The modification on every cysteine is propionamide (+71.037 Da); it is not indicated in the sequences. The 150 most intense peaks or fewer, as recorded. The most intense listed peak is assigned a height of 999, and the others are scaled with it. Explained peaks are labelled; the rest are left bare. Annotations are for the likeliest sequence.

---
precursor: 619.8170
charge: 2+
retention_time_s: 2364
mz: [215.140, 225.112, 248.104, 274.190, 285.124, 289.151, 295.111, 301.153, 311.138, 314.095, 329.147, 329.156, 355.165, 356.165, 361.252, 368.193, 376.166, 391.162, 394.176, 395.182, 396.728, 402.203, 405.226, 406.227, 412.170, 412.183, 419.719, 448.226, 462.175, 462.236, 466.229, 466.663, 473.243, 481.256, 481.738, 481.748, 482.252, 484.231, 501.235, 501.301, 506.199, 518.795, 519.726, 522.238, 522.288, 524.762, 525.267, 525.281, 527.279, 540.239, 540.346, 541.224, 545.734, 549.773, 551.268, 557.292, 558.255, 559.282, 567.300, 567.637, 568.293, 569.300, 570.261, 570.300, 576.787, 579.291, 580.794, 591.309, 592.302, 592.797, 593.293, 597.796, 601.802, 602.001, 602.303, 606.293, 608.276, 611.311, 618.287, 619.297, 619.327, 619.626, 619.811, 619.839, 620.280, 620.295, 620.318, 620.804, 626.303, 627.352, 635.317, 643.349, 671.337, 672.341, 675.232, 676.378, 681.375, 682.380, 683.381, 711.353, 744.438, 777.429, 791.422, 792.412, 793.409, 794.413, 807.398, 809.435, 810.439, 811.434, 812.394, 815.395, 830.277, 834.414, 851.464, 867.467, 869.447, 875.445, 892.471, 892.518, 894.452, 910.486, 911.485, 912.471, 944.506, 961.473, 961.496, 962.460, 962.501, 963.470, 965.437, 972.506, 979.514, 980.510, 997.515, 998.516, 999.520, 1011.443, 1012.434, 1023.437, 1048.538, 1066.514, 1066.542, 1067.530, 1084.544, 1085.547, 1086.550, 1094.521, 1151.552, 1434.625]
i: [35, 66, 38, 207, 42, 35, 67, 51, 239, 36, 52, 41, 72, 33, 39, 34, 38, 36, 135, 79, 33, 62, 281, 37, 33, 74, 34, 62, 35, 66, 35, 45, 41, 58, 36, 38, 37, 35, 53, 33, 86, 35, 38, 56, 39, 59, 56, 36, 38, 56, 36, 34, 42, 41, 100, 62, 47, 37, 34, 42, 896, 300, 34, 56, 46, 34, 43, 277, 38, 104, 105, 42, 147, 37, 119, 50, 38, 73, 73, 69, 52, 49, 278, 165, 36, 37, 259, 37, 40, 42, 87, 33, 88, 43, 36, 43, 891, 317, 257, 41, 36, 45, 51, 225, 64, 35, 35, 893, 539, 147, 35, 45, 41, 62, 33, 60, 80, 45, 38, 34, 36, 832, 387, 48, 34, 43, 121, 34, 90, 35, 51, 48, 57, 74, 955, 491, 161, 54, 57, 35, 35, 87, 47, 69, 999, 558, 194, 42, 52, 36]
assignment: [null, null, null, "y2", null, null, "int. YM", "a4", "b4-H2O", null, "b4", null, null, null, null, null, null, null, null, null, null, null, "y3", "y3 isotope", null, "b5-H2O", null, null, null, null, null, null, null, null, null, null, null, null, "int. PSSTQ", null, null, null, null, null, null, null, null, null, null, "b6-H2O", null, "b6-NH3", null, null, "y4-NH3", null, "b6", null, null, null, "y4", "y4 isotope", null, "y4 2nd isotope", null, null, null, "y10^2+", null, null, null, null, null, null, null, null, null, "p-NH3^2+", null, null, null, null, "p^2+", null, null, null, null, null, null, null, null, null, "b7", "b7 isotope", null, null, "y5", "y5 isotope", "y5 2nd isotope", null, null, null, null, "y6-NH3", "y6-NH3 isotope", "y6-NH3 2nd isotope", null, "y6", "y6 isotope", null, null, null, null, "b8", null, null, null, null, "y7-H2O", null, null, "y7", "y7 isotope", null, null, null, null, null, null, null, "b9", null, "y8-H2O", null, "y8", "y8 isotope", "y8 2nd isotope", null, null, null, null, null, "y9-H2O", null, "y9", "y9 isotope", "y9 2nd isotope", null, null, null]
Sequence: GPSSTQLYMVR, 99%
PTMs: none
Chemical formula: C53H87N15O17S
Monoisotopic mass: 1237.6125 Da
Error: +5.6 ppm
Matched intensity: 66%
Bond coverage: 9 of 10
Protein match: Cytoplasmic FMR1-interacting protein 1 (CYFIP1, Q7L576)
Residues: 553-563
Residues whose order the peaks leave open: V10-R11

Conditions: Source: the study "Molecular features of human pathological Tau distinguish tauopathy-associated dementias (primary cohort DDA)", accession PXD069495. The analysed material came from Homo sapiens. Sample details: material: cerebral cortex; clinical group: chronic traumatic encephalopathy; extract: sarkosyl-insoluble fraction. Digestion of the proteins employed trypsin. MS used: timsTOF Pro.